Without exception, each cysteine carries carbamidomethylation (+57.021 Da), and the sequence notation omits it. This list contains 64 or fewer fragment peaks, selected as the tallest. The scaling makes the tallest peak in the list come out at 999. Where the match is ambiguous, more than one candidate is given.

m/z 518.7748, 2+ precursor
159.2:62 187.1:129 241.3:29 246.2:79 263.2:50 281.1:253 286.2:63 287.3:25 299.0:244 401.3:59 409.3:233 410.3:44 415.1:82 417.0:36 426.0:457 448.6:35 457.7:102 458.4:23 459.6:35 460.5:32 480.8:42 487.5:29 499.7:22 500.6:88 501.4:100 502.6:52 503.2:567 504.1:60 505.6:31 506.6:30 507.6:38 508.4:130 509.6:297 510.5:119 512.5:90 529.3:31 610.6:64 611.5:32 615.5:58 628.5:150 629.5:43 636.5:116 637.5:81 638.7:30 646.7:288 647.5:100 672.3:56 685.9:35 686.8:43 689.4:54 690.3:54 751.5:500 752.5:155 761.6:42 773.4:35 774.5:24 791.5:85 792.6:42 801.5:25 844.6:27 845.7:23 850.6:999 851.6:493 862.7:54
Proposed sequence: SVVDQVYAR
Probability correct: 99%
Molecular formula: C45H73N13O15; Share of listed intensity explained: 52%; Bonds covered: 6 of 8; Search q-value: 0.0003; Source protein: Beta-glucuronidase C-terminal domain-containing protein (SELMODRAFT_105931, D8S0W9); Location: 199-207; Precursor neutral mass: 1035.535 Da; Order not shown by the fragments: S1-V2, A8-R9
Fragment assignments: 159.2 a(2); 187.1 b(2); 246.2 y(2); 286.2 b(3); 401.3 b(4); 409.3 y(3); 410.3 y(3) iso1; 426.0 y(7)++; 508.4 y(4); 529.3 b(5); 628.5 b(6); 629.5 b(6) iso1; 636.5 y(5); 751.5 y(6); 752.5 y(6) iso1; 773.4 b(7)-H2O; 791.5 b(7); 792.6 b(7) iso1; 844.6 b(8)-H2O; 850.6 y(7); 851.6 y(7) iso1

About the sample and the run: The sample was obtained from Selaginella moellendorffii. Sample details: run type: fraction series; material: green tissue; extract: native protein extract, size exclusion chromatography; fraction: SEC fraction 30. Cleavage enzyme: trypsin. Recorded on Orbitrap Fusion Lumos. Fragment tolerance: 0.5 m/z.